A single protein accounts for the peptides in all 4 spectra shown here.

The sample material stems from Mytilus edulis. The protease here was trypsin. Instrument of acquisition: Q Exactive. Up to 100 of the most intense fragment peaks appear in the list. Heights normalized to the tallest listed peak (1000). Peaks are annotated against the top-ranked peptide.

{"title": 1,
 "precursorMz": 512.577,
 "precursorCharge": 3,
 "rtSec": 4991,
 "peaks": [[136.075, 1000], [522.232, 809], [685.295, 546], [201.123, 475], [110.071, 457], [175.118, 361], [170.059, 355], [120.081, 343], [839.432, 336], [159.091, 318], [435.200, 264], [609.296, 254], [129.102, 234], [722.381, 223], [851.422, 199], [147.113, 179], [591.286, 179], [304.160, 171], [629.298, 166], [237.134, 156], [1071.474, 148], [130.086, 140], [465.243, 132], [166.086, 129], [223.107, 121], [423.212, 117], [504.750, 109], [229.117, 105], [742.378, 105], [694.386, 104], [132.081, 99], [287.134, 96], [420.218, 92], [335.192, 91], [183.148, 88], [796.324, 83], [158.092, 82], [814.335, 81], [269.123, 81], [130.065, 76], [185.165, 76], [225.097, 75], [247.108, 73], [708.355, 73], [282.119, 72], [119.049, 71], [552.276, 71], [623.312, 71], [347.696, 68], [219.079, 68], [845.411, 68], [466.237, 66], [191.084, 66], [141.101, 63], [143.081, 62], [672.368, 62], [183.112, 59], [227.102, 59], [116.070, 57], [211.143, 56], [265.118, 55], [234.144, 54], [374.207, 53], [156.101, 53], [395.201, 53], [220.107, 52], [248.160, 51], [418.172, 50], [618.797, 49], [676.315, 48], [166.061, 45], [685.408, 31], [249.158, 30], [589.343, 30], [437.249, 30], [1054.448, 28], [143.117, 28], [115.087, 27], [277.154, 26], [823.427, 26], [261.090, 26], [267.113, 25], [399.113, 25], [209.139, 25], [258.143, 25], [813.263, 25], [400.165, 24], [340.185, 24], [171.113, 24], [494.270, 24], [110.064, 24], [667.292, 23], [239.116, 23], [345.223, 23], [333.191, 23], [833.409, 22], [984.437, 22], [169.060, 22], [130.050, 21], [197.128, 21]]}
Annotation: 175.118: y1; 304.160: y2; 435.200: y3; 522.232: y4; 685.295: y5; 814.335: y6; 984.437: y8; 1071.474: y9; 229.117: b2; 465.243: b4; 552.276: b5; 609.296: b6; 722.381: b7; 851.422: b8; 158.092: y1-NH3; 287.134: y2-NH3; 418.172: y3-NH3; 796.324: y6-H2O; 1054.448: y9-NH3; 591.286: b6-H2O; 833.409: b8-H2O; 201.123: a2; 437.249: a4; 694.386: a7; 823.427: a8; 143.117: internal-GL-CO; 171.113: internal-GL; 191.084: internal-SM-CO; 209.139: internal-VH-CO; 219.079: internal-SM; 225.097: internal-HS; 237.134: internal-VH; 258.143: internal-SGL; 261.090: internal-ME; 282.119: internal-HSG; 395.201: internal-HSGL; 110.071: Imm-H; 136.075: Imm-Y
Candidates:
1. DIVHSGLEYSMER [99%]

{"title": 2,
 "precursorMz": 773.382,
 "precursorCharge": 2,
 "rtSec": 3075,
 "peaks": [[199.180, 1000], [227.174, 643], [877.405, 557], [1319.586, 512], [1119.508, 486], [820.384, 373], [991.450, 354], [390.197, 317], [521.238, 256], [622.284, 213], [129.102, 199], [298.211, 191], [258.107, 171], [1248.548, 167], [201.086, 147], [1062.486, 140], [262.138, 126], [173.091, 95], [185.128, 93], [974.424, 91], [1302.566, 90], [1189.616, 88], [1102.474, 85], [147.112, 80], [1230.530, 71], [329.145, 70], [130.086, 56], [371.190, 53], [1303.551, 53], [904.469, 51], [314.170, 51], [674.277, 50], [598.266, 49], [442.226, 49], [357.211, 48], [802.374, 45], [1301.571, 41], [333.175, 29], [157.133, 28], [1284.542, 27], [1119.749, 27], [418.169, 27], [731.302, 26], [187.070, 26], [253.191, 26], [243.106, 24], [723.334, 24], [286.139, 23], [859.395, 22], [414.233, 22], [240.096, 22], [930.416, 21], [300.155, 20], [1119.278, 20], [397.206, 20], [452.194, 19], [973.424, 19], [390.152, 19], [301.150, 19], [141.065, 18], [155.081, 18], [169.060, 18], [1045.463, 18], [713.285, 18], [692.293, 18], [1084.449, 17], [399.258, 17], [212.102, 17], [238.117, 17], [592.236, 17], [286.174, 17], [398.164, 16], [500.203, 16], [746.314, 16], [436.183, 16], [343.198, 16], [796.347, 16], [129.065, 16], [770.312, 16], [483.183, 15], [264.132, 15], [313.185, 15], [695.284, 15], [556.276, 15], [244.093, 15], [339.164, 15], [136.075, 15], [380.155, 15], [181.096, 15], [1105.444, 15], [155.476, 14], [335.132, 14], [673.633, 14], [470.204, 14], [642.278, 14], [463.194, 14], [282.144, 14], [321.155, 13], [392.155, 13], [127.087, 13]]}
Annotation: 147.112: y1; 262.138: y2; 333.175: y3; 390.197: y4; 521.238: y5; 622.284: y6; 723.334: y7; 820.384: y8; 877.405: y9; 991.450: y10; 1062.486: y11; 1119.508: y12; 1248.548: y13; 1319.586: y14; 227.174: b2; 298.211: b3; 129.102: y1-H2O; 130.086: y1-NH3; 802.374: y8-H2O; 859.395: y9-H2O; 974.424: y10-NH3; 1045.463: y11-NH3; 1102.474: y12-NH3; 1230.530: y13-H2O; 1301.571: y14-H2O; 1302.566: y14-NH3; 199.180: a2; 127.087: internal-GP-CO; 129.065: internal-GA; 155.081: internal-GP; 157.133: internal-IA-CO; 169.060: internal-EG-H2O; 173.091: internal-AE-CO; 185.128: internal-IA; 187.070: internal-EG; 201.086: internal-AE; 240.096: internal-AEG-H2O; 243.106: internal-GAN; 244.093: internal-GAD; 258.107: internal-AEG; 282.144: internal-PTT-H2O; 300.155: internal-PTT; 314.170: internal-IAE; 329.145: internal-AEGA; 371.190: internal-IAEG
Candidates:
1. IIAEGANGPTTMGADK [99%]

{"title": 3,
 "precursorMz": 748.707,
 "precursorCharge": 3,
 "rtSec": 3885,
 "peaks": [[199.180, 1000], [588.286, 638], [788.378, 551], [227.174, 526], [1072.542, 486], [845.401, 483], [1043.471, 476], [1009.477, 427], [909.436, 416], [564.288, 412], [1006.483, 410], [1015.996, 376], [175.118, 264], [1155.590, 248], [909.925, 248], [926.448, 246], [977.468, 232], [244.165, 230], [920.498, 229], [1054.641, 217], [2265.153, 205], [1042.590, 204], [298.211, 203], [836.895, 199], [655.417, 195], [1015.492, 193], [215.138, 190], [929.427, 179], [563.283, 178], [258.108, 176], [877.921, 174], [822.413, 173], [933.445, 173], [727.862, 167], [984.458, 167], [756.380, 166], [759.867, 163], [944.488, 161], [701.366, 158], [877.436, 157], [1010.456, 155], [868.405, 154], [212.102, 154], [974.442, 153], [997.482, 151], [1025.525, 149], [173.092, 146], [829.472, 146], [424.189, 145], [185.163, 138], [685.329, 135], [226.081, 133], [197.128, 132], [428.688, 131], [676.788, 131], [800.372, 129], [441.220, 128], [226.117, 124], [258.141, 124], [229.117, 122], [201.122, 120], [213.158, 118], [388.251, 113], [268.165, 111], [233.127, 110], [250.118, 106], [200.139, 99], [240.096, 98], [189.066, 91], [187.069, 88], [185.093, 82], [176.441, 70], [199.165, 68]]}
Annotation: 175.118: y1; 441.220: y3; 588.286: y4; 701.366: y5; 829.472: y6; 944.488: y7; 1072.542: y9; 759.867: y13(2+); 788.378: y14(2+); 845.401: y15(2+); 909.436: y17(2+); 1009.477: y19(2+); 227.174: b2; 298.211: b3; 1025.525: b11; 424.189: y3-NH3; 1155.590: y10-CH4SO; 756.380: y14-CH4SO(2+); 836.895: y15-NH3(2+); 877.436: y17-CH4SO(2+); 977.468: y19-CH4SO(2+); 199.180: a2; 240.096: internal-AEG-H2O; 258.108: internal-AEG
Candidates:
1. IIAEGANGPTTM(+15.99)GADKIFHER [99%]

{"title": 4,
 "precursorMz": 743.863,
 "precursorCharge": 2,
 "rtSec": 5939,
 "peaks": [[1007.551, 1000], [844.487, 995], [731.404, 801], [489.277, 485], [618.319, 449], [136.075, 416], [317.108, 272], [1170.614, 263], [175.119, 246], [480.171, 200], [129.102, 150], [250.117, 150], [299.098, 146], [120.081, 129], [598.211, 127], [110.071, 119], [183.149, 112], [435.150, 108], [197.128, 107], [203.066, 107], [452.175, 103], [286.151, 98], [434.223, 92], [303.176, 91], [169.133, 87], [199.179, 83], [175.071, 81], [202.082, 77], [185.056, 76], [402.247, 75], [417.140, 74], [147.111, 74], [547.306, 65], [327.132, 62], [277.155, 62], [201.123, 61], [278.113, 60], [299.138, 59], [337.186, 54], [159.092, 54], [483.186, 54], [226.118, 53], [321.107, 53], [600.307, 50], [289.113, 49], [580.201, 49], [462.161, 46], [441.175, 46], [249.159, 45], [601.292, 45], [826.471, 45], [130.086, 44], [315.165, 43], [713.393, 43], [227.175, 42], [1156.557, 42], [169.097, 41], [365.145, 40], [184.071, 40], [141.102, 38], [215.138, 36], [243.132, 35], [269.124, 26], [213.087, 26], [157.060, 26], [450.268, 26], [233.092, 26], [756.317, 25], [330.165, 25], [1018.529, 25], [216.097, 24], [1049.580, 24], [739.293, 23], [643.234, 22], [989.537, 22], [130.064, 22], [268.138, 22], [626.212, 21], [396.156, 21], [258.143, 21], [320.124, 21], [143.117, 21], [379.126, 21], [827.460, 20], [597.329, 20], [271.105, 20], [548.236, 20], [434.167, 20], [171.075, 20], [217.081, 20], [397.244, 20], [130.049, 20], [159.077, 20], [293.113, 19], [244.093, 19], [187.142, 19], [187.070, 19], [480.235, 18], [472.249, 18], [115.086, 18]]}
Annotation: 175.119: y1; 303.176: y2; 402.247: y3; 489.277: y4; 618.319: y5; 731.404: y6; 844.487: y7; 1007.551: y8; 1170.614: y9; 203.066: b2; 317.108: b3; 480.171: b4; 643.234: b5; 756.317: b6; 286.151: y2-NH3; 472.249: y4-NH3; 600.307: y5-H2O; 601.292: y5-NH3; 713.393: y6-H2O; 826.471: y7-H2O; 827.460: y7-NH3; 989.537: y8-H2O; 185.056: b2-H2O; 299.098: b3-H2O; 462.161: b4-H2O; 626.212: b5-NH3; 739.293: b6-NH3; 175.071: a2; 289.113: a3; 452.175: a4; 184.071: internal-SN-H2O; 199.179: internal-LL-CO; 202.082: internal-SN; 215.138: internal-LE-CO; 217.081: internal-ES; 227.175: internal-LL; 243.132: internal-LE; 249.159: internal-YL-CO; 250.117: internal-NY-CO; 277.155: internal-YL; 278.113: internal-NY; 299.138: internal-YY-CO; 315.165: internal-SVQ; 327.132: internal-YY; 330.165: internal-LES; 365.145: internal-SNY; 441.175: internal-NYY; 136.075: Imm-Y
Candidates:
1. DSNYYLLESVQR [99%]

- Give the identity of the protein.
  glutamate dehydrogenase [NAD(P)(+)] (MEDL_31120, A0A8S3SAR2).

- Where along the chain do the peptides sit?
  IIAEGANGPTTMGADK (398-413), IIAEGANGPTTMGADKIFHER (398-418), DSNYYLLESVQR (459-470), DIVHSGLEYSMER (502-514).

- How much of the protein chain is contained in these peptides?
  46 of 556 residues covered (8%).